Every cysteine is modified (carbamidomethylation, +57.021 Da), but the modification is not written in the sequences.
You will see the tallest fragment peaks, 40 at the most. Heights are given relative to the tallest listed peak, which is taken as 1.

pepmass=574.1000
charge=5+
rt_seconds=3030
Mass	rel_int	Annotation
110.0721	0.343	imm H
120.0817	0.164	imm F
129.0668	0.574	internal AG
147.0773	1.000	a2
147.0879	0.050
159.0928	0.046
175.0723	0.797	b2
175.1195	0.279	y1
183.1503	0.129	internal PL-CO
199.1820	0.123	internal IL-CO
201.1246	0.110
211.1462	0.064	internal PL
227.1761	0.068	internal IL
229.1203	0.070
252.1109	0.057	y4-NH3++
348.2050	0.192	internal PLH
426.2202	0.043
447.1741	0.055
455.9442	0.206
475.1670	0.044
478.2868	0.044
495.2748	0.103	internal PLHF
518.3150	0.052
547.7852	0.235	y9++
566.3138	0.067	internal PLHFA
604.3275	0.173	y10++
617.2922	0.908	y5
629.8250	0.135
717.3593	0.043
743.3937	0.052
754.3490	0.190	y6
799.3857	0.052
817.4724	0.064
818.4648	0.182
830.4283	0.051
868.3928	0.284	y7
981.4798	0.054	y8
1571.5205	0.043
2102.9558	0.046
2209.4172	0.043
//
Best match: SSPLHFAAGGGHAEIVQILLNHPETDR (confidence 0.90)
Bond coverage: 8 of 26; Source protein: Krev interaction trapped protein 1 (KRIT1, O00522); Residues whose order the peaks leave open: P3-Q17, P23-D26

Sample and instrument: The sample derives from Homo sapiens. Frag. method: HCD.